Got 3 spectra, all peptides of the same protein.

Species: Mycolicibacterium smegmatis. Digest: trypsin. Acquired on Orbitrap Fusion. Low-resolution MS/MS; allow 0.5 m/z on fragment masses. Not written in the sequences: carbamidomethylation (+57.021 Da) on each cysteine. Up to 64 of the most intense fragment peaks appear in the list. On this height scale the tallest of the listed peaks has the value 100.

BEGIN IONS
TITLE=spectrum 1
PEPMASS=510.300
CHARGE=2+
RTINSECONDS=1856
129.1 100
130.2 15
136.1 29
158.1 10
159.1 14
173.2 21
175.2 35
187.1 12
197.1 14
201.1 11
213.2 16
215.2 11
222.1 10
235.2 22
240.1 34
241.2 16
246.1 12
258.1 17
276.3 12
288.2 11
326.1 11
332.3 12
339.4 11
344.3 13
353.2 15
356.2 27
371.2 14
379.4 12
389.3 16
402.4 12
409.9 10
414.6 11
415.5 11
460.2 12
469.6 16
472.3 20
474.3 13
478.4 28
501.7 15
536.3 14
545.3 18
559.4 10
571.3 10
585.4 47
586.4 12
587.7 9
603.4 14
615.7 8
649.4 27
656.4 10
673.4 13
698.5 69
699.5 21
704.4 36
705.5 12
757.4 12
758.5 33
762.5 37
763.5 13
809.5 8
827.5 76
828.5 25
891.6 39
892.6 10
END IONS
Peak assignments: 175.2 y1, 276.3 y2, 389.3 y3, 536.3 y4, 649.4 y5, 762.5 y6, 891.6 y7, 258.1 b2, 371.2 b3, 158.1 y1-NH3, 240.1 b2-H2O, 353.2 b3-H2O, 827.5 b7-H2O, 763.5 y6 M+1, 892.6 y7 M+1
Assignment: KEILM[Oxidation]LTR
Conf.: very strong
Other candidates: n/a

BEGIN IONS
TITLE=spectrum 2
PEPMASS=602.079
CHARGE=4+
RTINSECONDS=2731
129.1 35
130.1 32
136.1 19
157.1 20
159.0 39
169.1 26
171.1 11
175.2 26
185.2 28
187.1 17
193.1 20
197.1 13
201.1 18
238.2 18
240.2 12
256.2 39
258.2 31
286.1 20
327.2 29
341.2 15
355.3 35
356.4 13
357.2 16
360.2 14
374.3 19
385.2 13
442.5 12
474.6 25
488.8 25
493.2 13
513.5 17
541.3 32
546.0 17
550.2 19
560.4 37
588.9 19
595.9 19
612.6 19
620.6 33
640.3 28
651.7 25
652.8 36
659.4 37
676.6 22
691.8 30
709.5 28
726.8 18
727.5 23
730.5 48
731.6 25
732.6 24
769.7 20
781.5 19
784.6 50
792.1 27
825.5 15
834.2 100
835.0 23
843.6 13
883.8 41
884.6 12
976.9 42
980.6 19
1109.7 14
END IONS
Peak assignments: 374.3 y3, 560.4 y5, 659.4 y6, 730.5 y7, 843.6 y8, 980.6 y9, 1109.7 y10, 676.6 y12²⁺, 784.6 y14²⁺, 834.2 y15²⁺, 883.8 y16²⁺, 976.9 y17²⁺, 651.7 y17³⁺, 769.7 y21³⁺, 197.1 b2, 355.3 b4, 129.1 y1-H2O, 256.2 a3, 327.2 a4, 159.0 imm W, 731.6 y7 M+1
Assignment: VPSAVWVVDTNKEHIAVGEARK
Conf.: very strong
Other candidates: n/a

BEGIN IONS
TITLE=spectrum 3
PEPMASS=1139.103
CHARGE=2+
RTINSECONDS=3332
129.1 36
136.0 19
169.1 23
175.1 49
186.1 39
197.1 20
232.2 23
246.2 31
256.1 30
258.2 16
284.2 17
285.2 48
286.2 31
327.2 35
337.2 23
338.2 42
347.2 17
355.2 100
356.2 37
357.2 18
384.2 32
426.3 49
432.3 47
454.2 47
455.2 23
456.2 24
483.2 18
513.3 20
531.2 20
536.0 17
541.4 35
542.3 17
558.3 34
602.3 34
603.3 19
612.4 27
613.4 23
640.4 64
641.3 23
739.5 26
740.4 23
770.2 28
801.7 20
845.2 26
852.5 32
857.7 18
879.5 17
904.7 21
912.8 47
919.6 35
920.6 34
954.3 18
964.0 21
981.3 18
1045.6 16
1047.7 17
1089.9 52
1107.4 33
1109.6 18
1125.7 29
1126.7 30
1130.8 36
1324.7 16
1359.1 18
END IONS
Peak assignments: 175.1 y1, 246.2 y2, 432.3 y4, 531.2 y5, 602.3 y6, 852.5 y8, 1109.6 y10, 1324.7 y12, 770.2 y14²⁺, 912.8 y16²⁺, 1089.9 y20²⁺, 197.1 b2, 284.2 b3, 355.2 b4, 454.2 b5, 640.4 b6, 739.5 b7, 513.3 y5-H2O, 337.2 b4-H2O, 169.1 a2, 256.1 a3, 327.2 a4, 426.3 a5, 612.4 y11²⁺ or a6, 641.3 b6 M+1
Assignment: VPSAVWVVDTNKEHIAVGEAR
Conf.: very strong
Other candidates: n/a

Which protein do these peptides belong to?
Small ribosomal subunit protein uS2 (rpsB, A0QVB8).

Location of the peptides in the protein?
KEILMLTR (132-139), VPSAVWVVDTNKEHIAVGEAR (157-177), VPSAVWVVDTNKEHIAVGEARK (157-178).

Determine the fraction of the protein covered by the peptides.
30/277 residues (11%).